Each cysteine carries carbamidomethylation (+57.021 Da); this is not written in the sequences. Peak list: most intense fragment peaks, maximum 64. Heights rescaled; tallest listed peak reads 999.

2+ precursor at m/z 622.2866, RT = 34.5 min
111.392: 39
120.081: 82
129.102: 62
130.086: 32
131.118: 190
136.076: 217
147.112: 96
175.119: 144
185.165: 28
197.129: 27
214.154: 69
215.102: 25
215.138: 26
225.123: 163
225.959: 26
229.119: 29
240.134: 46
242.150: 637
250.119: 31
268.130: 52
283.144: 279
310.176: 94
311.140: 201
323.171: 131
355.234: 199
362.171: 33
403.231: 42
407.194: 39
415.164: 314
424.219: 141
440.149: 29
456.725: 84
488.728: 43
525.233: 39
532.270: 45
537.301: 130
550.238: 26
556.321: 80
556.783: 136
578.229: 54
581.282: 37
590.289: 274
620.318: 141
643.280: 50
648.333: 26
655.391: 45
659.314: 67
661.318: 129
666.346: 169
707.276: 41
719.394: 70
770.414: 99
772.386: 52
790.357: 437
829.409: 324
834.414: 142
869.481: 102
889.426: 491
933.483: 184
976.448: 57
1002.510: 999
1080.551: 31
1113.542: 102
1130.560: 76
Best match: (pyro)-QGVM(ox)YEINYK 0.99
PTMs: cyclisation to pyroglutamate on the N-terminus and oxidation on M4
Chemical formula: C56H82N12O18S
Calculated mass: 1242.5591 Da
Mass error: -0.3 ppm
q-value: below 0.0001
Precursor neutral mass: 1242.559 Da
Order not shown by the fragments: Q1-V3
Ions assigned: y(6) at 829.409; b(4) at 415.164; p-CH4SO(2+) at 590.289; Imm-Y at 136.076; y(5) at 666.346; y(3) at 424.219; y(4) at 537.301; y(1) at 147.112; y(2) at 310.176; y(7)-CH4SO(2+) at 456.725; y(1)-H2O at 129.102; y(7) at 976.448; b(5) at 578.229; b(3) at 268.130; a(3) at 240.134; y(7)(2+) at 488.728; b(6) at 707.276; y(3)-NH3 at 407.194; y(1)-NH3 at 130.086; b(3)-H2O at 250.119; int M(ox)YE at 440.149; y(5)-H2O at 648.333
Another precursor seems to contribute: IQLVEEELDR, charge 2, m/z 622.33; its peaks: y(1) at 175.119; b(2) at 242.150; b(3) at 355.234; y(3) at 403.231; y(4) at 532.270; y(5) at 661.318; y(6) at 790.357; y(7) at 889.426; y(8) at 1002.510

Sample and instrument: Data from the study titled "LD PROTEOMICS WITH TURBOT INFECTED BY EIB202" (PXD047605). Sample source (organism): Scophthalmus maximus. The sample: material: liver lipid droplets; time: 48 hours post-injection; treatment: PBS injection (control). Digestion was done with trypsin. Mass spectrometer Q Exactive HF, fragmentation HCD.